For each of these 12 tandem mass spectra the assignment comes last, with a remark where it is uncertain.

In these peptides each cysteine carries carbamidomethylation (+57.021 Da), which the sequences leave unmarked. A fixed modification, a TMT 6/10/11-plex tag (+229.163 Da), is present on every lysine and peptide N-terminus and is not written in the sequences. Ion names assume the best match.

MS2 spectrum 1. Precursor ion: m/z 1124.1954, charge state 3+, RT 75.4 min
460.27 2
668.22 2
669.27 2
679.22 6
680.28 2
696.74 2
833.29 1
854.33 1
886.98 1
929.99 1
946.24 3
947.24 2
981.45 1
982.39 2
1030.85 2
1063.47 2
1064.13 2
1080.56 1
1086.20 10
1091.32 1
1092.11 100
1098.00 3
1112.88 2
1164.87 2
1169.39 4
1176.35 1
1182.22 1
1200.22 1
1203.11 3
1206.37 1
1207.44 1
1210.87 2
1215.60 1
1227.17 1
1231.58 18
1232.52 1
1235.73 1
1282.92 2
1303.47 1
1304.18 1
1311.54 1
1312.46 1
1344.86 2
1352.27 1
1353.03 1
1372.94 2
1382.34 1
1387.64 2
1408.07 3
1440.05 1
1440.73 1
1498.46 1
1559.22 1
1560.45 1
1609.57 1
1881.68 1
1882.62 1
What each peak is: y3 = 668.22, y14^2 = 946.24, y15^2 = 982.39, y23^2 = 1408.07, y10-H3PO4^2 = 696.74, y17-H2O^2 = 1086.20
Possible sequences:
* TEPAPAEEQEPAEGTDQARLS[Phospho]ADYEK - leaning
* TEPAPAEEQEPAEGT[Phospho]DQARLSADYEK - doubtful
Localization is not certain.

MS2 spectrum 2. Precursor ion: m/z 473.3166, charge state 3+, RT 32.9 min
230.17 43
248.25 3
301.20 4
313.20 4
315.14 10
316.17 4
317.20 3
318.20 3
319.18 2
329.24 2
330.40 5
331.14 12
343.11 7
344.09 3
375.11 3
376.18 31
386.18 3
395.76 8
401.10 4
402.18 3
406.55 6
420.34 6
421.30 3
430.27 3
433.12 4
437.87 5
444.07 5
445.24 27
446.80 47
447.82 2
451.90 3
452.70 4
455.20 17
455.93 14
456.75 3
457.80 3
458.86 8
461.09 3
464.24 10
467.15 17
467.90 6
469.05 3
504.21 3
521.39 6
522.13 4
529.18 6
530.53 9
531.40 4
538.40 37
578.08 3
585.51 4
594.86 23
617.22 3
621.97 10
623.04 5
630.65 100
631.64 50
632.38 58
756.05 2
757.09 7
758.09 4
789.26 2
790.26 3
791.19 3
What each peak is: y1 = 376.18, y4^2 = 445.24, y6^2 = 538.40, b3 = 529.18, a1 or b4^2 = 315.14
Possible sequences:
* IGEVGKK - leaning

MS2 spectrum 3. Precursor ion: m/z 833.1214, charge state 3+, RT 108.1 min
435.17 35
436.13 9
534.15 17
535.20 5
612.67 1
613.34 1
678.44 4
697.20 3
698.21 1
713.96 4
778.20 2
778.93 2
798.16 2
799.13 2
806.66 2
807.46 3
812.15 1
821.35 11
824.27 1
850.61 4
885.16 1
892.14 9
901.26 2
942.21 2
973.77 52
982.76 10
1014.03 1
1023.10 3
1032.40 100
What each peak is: y3 = 435.17, y4 = 534.15, y5 = 697.20, b12^2 = 678.44, b13^2 = 713.96, b15^2 = 807.46, b16^2 = 850.61, b18^2 = 982.76, b19^2 = 1032.40, b17-H2O^2 = 892.14, b18-H2O^2 = 973.77, b19-H2O^2 = 1023.10, y3 13C = 436.13, y4 13C = 535.20, y5 13C = 698.21
Possible sequences:
* SLSALGNVISALAEGSTYVPYR - fairly confident
Modified residues: only the fixed ones

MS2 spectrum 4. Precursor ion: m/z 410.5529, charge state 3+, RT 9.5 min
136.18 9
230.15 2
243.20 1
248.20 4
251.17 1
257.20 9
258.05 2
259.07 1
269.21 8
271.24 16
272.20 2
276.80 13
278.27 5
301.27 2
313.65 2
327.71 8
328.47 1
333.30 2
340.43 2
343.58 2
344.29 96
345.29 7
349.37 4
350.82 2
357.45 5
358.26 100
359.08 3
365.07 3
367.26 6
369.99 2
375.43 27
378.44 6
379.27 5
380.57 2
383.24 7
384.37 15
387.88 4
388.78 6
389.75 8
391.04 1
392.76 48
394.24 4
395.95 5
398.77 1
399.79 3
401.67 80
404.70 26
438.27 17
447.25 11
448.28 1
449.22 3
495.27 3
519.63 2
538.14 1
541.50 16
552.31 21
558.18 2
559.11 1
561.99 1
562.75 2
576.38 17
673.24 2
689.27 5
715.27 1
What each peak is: y4 = 447.25, y5 = 576.38, b3 = 541.50, b3^2 = 271.24, b4^2 = 327.71, y4 13C = 448.28
Possible sequences:
* SSHLENGTR - fairly confident
Modified residues: only the fixed ones

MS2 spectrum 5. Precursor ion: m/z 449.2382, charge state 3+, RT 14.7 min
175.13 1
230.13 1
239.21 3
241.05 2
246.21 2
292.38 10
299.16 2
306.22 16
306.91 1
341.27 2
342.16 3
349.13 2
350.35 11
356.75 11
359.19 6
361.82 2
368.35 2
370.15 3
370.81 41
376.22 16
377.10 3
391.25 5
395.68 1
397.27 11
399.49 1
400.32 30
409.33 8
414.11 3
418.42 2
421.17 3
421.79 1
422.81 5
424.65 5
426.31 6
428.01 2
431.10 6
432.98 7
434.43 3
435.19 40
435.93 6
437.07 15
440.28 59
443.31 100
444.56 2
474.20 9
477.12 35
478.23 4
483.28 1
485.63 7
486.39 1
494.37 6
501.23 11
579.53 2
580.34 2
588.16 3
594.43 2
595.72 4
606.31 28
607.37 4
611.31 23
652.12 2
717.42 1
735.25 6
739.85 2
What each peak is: y1 = 376.22, y3 = 606.31, y5^2 = 437.07, y6^2 = 494.37, b2 = 474.20, b3 = 611.31, b3^2 = 306.22, b4^2 = 370.81, b5^2 = 435.19, y2 or b6-H2O^2 = 477.12, parent-H2O^3 = 443.31, y1 13C = 377.10, y3 13C = 607.37
Possible sequences:
* EDHEETK - confident
Modified residues: only the fixed ones

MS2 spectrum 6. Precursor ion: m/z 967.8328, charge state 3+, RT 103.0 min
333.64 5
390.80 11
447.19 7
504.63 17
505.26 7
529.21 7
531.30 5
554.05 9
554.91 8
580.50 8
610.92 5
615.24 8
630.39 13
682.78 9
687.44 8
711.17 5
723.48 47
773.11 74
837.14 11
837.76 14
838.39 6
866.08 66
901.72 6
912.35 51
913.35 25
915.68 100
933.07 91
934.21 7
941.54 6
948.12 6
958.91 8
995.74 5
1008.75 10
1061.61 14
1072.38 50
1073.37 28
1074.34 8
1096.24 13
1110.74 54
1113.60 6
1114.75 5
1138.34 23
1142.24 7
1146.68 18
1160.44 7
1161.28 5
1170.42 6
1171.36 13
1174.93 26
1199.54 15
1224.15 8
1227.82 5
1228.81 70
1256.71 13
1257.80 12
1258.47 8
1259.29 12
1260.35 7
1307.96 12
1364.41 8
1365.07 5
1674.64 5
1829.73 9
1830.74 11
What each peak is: y6 = 687.44, y8 = 912.35, y9 = 1072.38, y10 = 1171.36, y11 = 1228.81, b6 = 948.12, b7 = 1061.61, b7^2 = 531.30, b8 = 1160.44, b9 = 1259.29, b9^2 = 630.39, b11^2 = 723.48, b12^2 = 773.11, b13^2 = 837.76, b14^2 = 866.08, b15 = 1829.73, b15^2 = 915.68, b21^2 = 1258.47, b22^2 = 1307.96, b23^2 = 1364.41, y8 13C = 913.35, y9 13C = 1073.37, b8 13C = 1161.28, b9 13C = 1260.35, b15 13C = 1830.74
Possible sequences:
* ICDGCIIVVDAVEGVCPQTQAVLR - fairly confident
Modified residues: only the fixed ones

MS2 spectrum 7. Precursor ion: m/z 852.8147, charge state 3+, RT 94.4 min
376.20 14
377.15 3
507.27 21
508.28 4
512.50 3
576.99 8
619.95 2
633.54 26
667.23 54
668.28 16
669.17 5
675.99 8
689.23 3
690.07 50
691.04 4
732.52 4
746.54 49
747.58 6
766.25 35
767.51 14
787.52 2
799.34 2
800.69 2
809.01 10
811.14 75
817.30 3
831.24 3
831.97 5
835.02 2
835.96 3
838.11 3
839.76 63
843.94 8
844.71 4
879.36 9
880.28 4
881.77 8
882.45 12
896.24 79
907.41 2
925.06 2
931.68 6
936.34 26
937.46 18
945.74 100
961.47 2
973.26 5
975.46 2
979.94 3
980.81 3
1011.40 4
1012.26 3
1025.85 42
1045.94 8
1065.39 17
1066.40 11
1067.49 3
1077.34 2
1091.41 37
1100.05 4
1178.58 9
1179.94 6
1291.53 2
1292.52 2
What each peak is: y1 = 376.20, y2 = 507.27, y3 = 667.23, y4 = 766.25, y5 = 879.36, y6 = 936.34, y7 = 1065.39, y8 = 1178.58, y9 = 1291.53, y11^2 = 767.51, b9^2 = 576.99, b10^2 = 633.54, b11^2 = 690.07, b12^2 = 746.54, b13^2 = 811.14, b14^2 = 839.76, b15^2 = 896.24, b16^2 = 945.74, b17^2 = 1025.85, b18^2 = 1091.41, y1 13C = 377.15, y2 13C = 508.28, y3 13C = 668.28, y5 13C = 880.28, y6 13C = 937.46, y7 13C = 1066.40, y9 13C = 1292.52
Possible sequences:
* TLLGSHGQELLIEGLVCMK - confident
Modified residues: only the fixed ones

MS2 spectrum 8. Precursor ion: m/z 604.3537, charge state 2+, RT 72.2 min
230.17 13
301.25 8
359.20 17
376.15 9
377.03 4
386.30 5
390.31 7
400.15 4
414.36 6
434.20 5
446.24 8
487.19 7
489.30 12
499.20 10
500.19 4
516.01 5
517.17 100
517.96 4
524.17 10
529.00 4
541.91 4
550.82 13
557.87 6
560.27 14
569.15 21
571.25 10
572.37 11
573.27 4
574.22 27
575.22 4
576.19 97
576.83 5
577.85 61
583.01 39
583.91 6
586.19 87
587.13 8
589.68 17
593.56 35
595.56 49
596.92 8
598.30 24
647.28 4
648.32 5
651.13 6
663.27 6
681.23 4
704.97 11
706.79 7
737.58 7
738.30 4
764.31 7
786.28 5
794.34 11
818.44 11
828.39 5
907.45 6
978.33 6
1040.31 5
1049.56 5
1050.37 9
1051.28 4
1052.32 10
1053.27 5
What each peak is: y3 = 390.31, y5 = 560.27, y6 = 647.28, y7 = 794.34, y8 = 907.45, b1 = 301.25, b2 = 414.36, b4 = 648.32, b6 = 818.44, a2 = 386.30, parent-H2O^2 = 595.56
Possible sequences:
* AIFSGISQR - fairly confident
Modified residues: only the fixed ones

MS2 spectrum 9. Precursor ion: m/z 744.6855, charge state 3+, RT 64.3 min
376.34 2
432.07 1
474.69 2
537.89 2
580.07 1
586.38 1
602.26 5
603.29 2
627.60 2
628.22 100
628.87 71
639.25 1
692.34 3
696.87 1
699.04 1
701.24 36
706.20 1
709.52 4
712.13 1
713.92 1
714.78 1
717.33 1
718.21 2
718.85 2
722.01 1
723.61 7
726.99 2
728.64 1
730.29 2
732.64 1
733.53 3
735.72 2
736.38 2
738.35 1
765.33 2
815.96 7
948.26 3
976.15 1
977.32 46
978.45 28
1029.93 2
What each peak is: y8 = 948.26, y11^2 = 628.22, y14^2 = 815.96, b4 = 602.26, b5 = 765.33, b7 = 977.32, b4 13C = 603.29, b7 13C = 978.45
Possible sequences:
* GAEDYPDPPLPHSYSSDR - fairly confident
Modified residues: only the fixed ones

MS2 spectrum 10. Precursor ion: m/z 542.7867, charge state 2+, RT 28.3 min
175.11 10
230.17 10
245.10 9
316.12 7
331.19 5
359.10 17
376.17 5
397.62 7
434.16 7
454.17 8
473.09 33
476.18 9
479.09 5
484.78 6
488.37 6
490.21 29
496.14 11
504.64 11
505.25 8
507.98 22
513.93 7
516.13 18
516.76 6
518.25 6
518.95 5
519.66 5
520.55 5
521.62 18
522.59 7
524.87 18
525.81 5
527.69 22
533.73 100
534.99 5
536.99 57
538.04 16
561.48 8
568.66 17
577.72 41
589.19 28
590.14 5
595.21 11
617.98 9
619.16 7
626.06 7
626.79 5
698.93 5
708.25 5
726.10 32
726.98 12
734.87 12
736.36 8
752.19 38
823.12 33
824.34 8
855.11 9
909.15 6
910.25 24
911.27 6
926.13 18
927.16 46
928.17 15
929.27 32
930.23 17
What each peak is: y1 = 175.11, y4 = 496.14, y5 = 595.21, y6 = 726.10, b1 = 359.10, b2 = 490.21, b3 = 589.19, b4 = 752.19, b5 = 823.12, b6 = 910.25, y3-NH3 = 316.12, y4-NH3 = 479.09, y6-H2O = 708.25, a1 = 331.19, parent-H2O^2 = 533.73, b3 13C = 590.14, y6 13C = 726.98, b6 13C = 911.27
Possible sequences:
* EMVYASR - confident
Modified residues: only the fixed ones

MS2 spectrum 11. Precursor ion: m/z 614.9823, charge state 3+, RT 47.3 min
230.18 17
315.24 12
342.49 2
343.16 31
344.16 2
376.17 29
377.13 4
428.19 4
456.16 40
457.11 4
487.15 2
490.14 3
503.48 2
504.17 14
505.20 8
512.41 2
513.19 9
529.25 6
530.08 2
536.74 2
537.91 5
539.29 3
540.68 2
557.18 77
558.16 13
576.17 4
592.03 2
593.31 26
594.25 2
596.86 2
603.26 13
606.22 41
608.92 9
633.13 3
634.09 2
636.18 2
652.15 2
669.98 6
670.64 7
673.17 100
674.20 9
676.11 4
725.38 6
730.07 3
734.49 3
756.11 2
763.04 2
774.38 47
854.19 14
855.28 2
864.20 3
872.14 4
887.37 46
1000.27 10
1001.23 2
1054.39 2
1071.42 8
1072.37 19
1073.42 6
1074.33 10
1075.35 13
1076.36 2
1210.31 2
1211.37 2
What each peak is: y1 = 376.17, y7^2 = 540.68, b3 = 529.25, b7^2 = 513.19, b9^2 = 606.22, b11^2 = 734.49, b9-H2O^2 = 596.86, b11-H2O^2 = 725.38, parent-H2O^3 = 608.92, y1 13C = 377.13, b3 13C = 530.08
Possible sequences:
* GEIFSTCGEEQK - fairly confident
Modified residues: only the fixed ones

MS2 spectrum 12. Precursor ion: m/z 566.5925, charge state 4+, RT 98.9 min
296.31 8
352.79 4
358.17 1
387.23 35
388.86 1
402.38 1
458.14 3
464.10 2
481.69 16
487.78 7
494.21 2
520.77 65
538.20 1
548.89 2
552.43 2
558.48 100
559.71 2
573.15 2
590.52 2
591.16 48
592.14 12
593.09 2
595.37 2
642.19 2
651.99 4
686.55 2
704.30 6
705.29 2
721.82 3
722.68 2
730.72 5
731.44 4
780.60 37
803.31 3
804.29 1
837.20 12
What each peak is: y5 = 591.16, y5^2 = 296.31, y6 = 704.30, y6^2 = 352.79, y7 = 803.31, y9^2 = 481.69, b9^2 = 595.37, b10^2 = 651.99, b12^2 = 730.72, b13^2 = 780.60, b14^2 = 837.20, b12-H2O^2 = 721.82, y5 13C = 592.14, y6 13C = 705.29, y7 13C = 804.29
Possible sequences:
* VLGHVNNILISAVLPTAFR - fairly confident
Modified residues: only the fixed ones

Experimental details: Taxonomy: Mus musculus. Peptides were generated by digestion with trypsin. Fragmentation | CID. The fragment scans are low resolution (about ±0.5 m/z).